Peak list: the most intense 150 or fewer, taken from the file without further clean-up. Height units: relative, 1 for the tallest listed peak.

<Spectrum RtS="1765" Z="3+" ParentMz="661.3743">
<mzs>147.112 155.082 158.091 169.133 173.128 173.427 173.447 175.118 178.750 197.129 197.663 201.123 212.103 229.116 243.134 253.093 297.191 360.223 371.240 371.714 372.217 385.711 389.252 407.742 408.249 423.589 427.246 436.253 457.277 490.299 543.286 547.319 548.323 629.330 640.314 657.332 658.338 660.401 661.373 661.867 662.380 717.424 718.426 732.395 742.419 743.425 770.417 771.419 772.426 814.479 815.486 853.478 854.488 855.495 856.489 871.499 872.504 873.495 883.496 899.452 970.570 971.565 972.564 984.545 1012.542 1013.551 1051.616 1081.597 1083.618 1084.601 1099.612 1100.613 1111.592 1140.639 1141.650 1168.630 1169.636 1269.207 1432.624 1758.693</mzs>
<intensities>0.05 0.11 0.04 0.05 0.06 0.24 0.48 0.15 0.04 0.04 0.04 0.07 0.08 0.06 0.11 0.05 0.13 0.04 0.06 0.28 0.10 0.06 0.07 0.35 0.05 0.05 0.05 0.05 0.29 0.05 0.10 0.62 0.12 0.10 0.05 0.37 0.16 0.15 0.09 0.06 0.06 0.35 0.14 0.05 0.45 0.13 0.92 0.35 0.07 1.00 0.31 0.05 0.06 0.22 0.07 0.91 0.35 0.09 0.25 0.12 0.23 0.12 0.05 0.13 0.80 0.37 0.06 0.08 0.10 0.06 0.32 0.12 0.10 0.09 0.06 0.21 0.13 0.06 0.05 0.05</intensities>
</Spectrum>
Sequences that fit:
- ITRGDNIIEVGPGIGTLTR (confidence 0.99)
Modified residues: none | Calculated monoisotopic mass: 1981.0956 Da | Precursor error: +2.7 ppm | Observed mass: 1981.101 Da | Residues the ladder does not order: I1-R3, G4-D5, G13-I14, L17-T18
Fragment ions: internal-GP = 155.082, y1-NH3 = 158.091, y1 = 175.118, b2-H2O = 197.129, internal-EV-CO = 201.123, internal-GPG = 212.103, internal-EV = 229.116, internal-IE = 243.134, b3 = 371.240, b7^2+ = 385.711, y3 = 389.252, y8^2+ = 407.742, y9-H2O^2+ = 427.246, y9^2+ = 436.253, y4 = 490.299, b5 = 543.286, y5 = 547.319, y5 isotope = 548.323, b6 = 657.332, b6 isotope = 658.338, p^3+ = 661.373, y7 = 717.424, y7 isotope = 718.426, a7 = 742.419, a7 isotope = 743.425, b7 = 770.417, b7 isotope = 771.419, b7 2nd isotope = 772.426, y8 = 814.479, y8 isotope = 815.486, y9-H2O = 853.478, y9 = 871.499, y9 isotope = 872.504, b8 = 883.496, y10 = 970.570, y10 isotope = 971.565, y10 2nd isotope = 972.564, a9 = 984.545, b9 = 1012.542, b9 isotope = 1013.551, y11-H2O = 1081.597, y11 = 1099.612, y11 isotope = 1100.613, a11 = 1140.639, a11 isotope = 1141.650, b11 = 1168.630, b11 isotope = 1169.636

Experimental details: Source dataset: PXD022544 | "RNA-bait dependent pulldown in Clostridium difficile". Sample source (organism): Clostridioides difficile 630. RNA-binding proteins of Clostridium difficile strain 630 were captured from cell lysate with biotinylated bait RNAs on streptavidin beads and identified by mass spectrometry. enzyme=trypsin. The peptide ions were fragmented by HCD; the mass spectrometer was Orbitrap Fusion.